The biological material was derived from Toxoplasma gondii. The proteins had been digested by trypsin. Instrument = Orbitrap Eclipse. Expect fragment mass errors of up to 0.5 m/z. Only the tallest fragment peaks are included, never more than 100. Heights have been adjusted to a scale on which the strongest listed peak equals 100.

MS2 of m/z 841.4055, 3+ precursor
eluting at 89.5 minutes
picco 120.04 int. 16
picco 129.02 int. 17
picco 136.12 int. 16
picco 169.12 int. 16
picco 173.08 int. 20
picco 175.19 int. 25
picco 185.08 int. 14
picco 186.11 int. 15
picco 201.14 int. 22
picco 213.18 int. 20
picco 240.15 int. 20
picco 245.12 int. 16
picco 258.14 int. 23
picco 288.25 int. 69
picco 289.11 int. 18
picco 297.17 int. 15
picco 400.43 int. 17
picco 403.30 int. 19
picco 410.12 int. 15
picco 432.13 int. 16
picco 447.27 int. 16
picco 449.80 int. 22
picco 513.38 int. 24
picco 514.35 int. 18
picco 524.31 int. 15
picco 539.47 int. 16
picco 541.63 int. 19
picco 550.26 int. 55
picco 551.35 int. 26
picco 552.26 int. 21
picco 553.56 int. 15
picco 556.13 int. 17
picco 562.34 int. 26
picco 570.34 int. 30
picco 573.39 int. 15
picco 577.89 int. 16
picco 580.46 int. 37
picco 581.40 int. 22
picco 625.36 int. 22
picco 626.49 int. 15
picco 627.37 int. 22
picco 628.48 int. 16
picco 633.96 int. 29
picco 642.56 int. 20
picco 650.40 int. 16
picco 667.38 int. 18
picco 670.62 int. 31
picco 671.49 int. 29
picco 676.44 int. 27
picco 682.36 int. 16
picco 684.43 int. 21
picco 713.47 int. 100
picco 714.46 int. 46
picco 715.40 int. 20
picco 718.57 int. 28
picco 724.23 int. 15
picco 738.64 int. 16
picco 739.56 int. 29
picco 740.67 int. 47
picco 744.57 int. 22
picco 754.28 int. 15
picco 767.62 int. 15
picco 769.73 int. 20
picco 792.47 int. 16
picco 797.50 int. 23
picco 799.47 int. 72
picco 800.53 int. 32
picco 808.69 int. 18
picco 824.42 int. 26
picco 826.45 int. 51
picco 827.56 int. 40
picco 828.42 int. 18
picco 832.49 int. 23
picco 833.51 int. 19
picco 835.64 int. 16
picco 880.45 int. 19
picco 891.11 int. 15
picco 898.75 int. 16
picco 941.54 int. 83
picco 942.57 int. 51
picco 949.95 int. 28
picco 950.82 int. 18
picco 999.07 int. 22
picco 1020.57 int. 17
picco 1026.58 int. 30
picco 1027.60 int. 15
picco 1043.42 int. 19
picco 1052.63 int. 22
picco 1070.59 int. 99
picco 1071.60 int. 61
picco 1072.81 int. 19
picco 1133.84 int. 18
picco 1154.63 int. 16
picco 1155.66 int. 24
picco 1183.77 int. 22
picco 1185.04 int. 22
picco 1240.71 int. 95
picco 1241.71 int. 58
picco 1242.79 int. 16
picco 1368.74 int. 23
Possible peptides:
#1 SLGPPQSC[Carbamidomethyl]AQQQGLEDLYFDLR, probability 99%
Mods: carbamidomethylation on C8; Precursor error: +1.6 ppm; Matched intensity: 49%; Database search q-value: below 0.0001; Order not fixed by the main ion series: S1-L2, P4-Q6, C8-Q10
What each peak is: 120.04 = immonium F, 136.12 = immonium Y, 175.19 = y1, 201.14 = b2, 258.14 = b3, 288.25 = y2, 403.30 = y3, 550.26 = y4, 551.35 = y4 M+1, 562.34 = b6-H2O, 577.89 = b11 2+, 580.46 = b6, 650.40 = b7-NH3, 667.38 = b7, 670.62 = b13 2+, 713.47 = y5, 714.46 = y5 M+1, 799.47 = a8, 826.45 = y6, 835.64 = prec-H2O 3+, 880.45 = b9-H2O, 941.54 = y7, 942.57 = y7 M+1, 1026.58 = b10, 1027.60 = b10 M+1, 1052.63 = y8-H2O, 1070.59 = y8, 1071.60 = y8 M+1, 1154.63 = b11, 1183.77 = y9, 1240.71 = y10, 1241.71 = y10 M+1, 1368.74 = y11